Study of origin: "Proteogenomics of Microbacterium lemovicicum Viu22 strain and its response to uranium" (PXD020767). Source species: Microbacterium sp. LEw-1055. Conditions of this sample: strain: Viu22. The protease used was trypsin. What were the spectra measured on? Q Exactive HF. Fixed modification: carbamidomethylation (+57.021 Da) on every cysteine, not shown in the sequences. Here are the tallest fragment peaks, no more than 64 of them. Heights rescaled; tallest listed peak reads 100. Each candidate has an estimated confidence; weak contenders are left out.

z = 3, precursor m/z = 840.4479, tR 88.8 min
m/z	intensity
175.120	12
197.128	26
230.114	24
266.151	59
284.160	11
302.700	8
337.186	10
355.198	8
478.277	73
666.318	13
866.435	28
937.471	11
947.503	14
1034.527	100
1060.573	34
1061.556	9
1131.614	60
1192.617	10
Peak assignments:
175.12 y1 +R
478.28 y4 +GFV
866.44 y8
937.47 y9 +A
1034.53 y10 +P
230.11 b2 +TQ
666.32 b6
947.50 b9 +PLA
1060.57 b10 +L
1131.61 b11 +A
197.13 internal-PV
266.15 internal-PVS-H2O
284.16 internal-PVS
355.20 internal-APVS
Peptide: TQIADHPLALAPVSAPASSVDGFVR (prob. 0.90)
Precursor mass error: +1.5 ppm; Bond coverage: 10 of 24; Measured neutral mass: 2518.322 Da